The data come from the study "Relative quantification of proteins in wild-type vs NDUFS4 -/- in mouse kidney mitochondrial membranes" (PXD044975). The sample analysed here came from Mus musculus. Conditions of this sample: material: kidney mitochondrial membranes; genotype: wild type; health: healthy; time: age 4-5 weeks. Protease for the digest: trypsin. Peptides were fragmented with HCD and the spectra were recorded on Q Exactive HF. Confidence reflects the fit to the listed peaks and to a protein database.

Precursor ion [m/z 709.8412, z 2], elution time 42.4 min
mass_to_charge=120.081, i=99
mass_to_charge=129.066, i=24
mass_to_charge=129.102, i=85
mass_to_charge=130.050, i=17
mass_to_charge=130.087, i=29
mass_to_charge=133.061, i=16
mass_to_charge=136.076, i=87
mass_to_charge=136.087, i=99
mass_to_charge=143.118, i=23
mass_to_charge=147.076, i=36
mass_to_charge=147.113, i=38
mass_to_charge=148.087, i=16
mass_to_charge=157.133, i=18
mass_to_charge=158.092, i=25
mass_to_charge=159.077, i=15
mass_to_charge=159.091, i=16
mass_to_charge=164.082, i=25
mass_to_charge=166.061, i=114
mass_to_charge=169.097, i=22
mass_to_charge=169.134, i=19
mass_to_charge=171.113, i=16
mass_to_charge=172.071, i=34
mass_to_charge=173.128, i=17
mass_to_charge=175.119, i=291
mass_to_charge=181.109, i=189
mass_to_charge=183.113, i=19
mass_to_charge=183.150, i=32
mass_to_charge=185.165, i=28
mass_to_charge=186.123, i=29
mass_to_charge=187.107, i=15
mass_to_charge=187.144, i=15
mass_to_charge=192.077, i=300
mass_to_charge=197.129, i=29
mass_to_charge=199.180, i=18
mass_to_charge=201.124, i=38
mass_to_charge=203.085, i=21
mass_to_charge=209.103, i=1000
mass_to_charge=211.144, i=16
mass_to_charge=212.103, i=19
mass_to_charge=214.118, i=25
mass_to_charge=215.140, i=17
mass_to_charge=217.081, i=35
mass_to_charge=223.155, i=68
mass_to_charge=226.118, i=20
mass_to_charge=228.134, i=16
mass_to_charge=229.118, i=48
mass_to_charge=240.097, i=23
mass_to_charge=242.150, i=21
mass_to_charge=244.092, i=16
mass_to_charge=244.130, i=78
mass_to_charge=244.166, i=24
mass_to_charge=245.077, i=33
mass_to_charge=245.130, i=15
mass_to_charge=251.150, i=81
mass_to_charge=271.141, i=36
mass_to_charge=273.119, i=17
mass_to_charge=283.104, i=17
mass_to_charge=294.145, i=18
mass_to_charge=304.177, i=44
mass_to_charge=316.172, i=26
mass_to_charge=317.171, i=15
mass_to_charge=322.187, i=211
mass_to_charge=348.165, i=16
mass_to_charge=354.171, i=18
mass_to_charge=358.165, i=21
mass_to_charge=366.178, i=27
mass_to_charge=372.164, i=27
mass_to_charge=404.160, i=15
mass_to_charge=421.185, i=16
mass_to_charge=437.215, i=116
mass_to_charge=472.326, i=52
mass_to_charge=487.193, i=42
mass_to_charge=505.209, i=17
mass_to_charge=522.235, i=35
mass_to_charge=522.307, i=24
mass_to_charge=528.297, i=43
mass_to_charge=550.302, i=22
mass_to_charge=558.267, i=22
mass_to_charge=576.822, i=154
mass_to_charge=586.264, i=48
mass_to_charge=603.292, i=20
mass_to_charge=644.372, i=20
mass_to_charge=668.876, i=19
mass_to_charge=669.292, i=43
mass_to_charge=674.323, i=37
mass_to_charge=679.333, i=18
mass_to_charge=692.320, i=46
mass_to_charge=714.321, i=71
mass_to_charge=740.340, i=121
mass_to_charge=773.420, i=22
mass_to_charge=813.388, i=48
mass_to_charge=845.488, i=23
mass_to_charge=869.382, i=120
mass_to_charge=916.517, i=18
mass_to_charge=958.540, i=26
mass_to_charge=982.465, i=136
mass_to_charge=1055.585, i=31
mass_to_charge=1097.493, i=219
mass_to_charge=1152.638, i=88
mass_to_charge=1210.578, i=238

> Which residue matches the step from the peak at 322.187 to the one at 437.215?
Gap: 115.028 | Match: aspartate (D) | Residue mass: 115.027

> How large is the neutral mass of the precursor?
Multiplying (m/z − 1.00728) by 2 gives a neutral mass of 1417.668 Da.

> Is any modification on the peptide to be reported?
No, none.

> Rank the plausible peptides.
AHLDIEAFTMDR (near certain, 99%)

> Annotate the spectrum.
y(1)+ 175.12, y(3)+ 421.19, y(4)+ 522.24, y(6)+ 740.34, y(7)+ 869.38, y(8)+ 982.47, y(9)+ 1097.49, y(10)+ 1210.58, y(11)++ 674.32, b(2)+ 209.10, b(3)+ 322.19, b(4)+ 437.22, b(5)+ 550.30, y(1)-NH3+ 158.09, y(2)-NH3+ 273.12, y(3)-NH3+ 404.16, y(4)-NH3+ 505.21, b(3)-H2O+ 304.18, a(2)+ 181.11, a(5)+ 522.31, int(LD-CO) 201.12, int(HL-CO) 223.16, int(LD) 229.12, int(HL) 251.15, int(HLD) 366.18, F immonium 120.08

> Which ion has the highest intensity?
For m/z 209.103, the assignment is b(2)+: the first 2 residues (AH), charge 1+.

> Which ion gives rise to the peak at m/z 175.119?
The peak at m/z 175.119 is the ion y(1)+, which here means the last residue (R), charge 1+.

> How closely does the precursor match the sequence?
The theoretical value, m/z 709.8403, yields a relative error of +1.3 ppm.

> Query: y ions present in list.
y1, y3, y4, y6, y7, y8, y9, y10 and y11.